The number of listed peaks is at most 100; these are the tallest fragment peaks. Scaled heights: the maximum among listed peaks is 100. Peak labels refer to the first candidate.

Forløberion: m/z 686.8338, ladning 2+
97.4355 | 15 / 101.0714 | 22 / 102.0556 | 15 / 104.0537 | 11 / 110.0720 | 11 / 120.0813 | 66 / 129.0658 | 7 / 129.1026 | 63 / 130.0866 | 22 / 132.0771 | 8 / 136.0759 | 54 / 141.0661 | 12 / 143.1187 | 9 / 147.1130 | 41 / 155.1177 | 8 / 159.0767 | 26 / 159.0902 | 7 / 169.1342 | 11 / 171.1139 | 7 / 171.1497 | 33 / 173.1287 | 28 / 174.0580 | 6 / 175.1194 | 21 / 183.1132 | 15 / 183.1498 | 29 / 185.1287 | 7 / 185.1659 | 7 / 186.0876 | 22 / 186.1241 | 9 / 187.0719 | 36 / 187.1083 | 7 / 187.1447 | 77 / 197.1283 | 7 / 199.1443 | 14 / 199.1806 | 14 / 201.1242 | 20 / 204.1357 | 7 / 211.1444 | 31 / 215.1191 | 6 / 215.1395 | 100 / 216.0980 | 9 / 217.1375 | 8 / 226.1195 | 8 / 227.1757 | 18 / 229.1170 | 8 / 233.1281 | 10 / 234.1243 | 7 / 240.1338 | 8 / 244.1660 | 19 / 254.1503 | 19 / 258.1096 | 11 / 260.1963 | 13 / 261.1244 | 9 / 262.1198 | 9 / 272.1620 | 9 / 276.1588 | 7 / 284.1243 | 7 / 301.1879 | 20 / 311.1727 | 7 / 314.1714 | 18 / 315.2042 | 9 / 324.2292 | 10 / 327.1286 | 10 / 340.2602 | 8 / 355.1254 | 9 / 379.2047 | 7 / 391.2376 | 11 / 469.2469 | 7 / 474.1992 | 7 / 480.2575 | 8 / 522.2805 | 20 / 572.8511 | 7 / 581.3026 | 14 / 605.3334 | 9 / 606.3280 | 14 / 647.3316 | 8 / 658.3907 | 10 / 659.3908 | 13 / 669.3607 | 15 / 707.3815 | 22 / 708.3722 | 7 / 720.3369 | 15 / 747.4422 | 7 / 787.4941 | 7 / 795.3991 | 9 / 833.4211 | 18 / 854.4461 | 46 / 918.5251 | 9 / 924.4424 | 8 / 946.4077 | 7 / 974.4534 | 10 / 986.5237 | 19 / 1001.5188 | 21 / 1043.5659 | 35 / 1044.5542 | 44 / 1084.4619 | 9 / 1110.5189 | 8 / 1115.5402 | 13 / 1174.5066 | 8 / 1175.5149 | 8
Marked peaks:
- 147.1130: y1+
- 260.1963: y2+
- 391.2376: y3+
- 606.3280: y5+
- 707.3815: y6+
- 854.4461: y7+
- 1001.5188: y8+
- 187.0719: b2+
- 258.1096: b3+
- 129.1026: y1-H2O+
- 130.0866: y1-NH3+
- 355.1254: b4-NH3+
- 159.0767: a2+
- 101.0714: Imm-Q
- 102.0556: Imm-E
- 104.0537: Imm-M
- 120.0813: Imm-F
Best candidate: GEANFFTSQMIK - high
Modified residues: none | Chemical formula: C61H93N15O19S | Theoretical neutral mass: 1371.6493 Da | Precursor mass error: +2.7 ppm | Backbone bonds with an ion: 9 of 11 | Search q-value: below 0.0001 | From protein: Integrator complex subunit 11 (Ints11, Q9CWS4) | Order not fixed by the main ion series: G1-E2, S8-Q9

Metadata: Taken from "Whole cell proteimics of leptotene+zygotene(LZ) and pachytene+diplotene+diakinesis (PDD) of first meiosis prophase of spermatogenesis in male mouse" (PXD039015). The origin of the sample is Mus musculus. Digestion was done with trypsin. Fragmentation: HCD; instrument: Q Exactive Plus.